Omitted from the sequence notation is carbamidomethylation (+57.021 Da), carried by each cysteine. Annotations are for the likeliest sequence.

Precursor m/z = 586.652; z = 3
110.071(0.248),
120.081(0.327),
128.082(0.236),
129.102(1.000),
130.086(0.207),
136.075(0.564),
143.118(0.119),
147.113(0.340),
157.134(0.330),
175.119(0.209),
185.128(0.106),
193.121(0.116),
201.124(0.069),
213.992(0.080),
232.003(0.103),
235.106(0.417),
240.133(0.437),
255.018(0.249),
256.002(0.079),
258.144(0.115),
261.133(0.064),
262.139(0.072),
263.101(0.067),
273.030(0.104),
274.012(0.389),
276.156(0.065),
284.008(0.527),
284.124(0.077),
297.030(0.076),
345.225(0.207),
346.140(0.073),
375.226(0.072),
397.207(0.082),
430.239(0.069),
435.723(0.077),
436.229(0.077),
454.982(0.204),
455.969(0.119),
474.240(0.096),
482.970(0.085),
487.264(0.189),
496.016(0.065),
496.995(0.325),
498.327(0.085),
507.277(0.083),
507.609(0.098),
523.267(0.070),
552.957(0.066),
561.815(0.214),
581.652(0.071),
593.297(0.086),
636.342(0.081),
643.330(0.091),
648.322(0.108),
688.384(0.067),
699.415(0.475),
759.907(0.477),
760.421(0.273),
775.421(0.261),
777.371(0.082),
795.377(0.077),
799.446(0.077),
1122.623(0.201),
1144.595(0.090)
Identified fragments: imm H 110.071, y1-H2O 129.102, y1-NH3 130.086, y1 147.113, b2 240.133, y2 262.139, internal PEG 284.124, y3 375.226, internal PEGL 397.207, b8^2 435.723, b8^2 M+1 436.229, y10^2 561.815, b11^2 593.297, b6 636.342, y6 688.384, y14^2 759.907, y7 775.421, y10 1122.623
Interpretation: [Gln->pyro-Glu]-QKPEGLPHISDVVLDK (prob. 99%)
Modified residues: cyclisation to pyroglutamate on the N-terminus
Molecular formula: C79H128N20O25
Monoisotopic mass: 1756.9359 Da
Protein match: Eukaryotic translation initiation factor 4 gamma 1 (EIF4G1, Q04637)
Position in protein: 628-643
Protein's organism: Homo sapiens
Order not shown by the fragments: Q1-K2, P3-L6, P7-H8

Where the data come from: Sample organism: Homo sapiens. Fragmentation was carried out by HCD.